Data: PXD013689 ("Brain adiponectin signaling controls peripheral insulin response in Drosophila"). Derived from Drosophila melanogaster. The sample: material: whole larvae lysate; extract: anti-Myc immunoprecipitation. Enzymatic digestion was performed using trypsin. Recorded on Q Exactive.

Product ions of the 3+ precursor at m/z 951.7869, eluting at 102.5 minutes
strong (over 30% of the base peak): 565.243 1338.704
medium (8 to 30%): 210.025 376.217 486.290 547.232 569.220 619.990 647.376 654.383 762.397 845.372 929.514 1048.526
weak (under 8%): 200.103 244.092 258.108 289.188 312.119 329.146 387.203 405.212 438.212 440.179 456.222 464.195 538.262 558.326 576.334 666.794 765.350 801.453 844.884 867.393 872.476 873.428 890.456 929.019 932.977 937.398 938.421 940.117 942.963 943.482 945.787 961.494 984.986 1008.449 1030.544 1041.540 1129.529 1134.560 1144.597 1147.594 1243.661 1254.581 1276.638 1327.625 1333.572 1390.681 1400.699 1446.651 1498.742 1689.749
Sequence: QAEQELADAHEQLNEVSAQN[Deamidated]ASISAAK [high, 99%]
Formula: C117H189N35O48 | Precursor mass error: -1.2 ppm | Share of listed intensity explained: 38% | Backbone bonds with an ion: 15 of 26 | Observed mass: 2852.339 Da
Fragment ions: b2 (200.103) | int. ADA (258.108) | y3 (289.188) | b3-NH3 (312.119) | b3 (329.146) | y4 (376.217) | b4-NH3 (440.179) | y6-H2O (558.326) | b5-NH3 (569.220) | y6 (576.334) | y7 (647.376) | b12-H2O^2+ (666.794) | y8 (762.397) | b15-H2O^2+ (844.884) | b15-NH3^2+ (845.372) | b8-H2O (867.393) | y9-NH3 (873.428) | y9 (890.456) | b9-H2O (938.421) | y10-H2O (943.482) | precursor-H2O^3+ (945.787) | y10 (961.494) | y19^2+ (984.986) | y11 (1048.526) | y22^2+ (1134.560) | y12 (1147.594) | y24-NH3^2+ (1254.581) | y13 (1276.638) | y25^2+ (1327.625) | b12-NH3 (1333.572) | y14 (1390.681) | b13-NH3 (1446.651) | b15-NH3 (1689.749)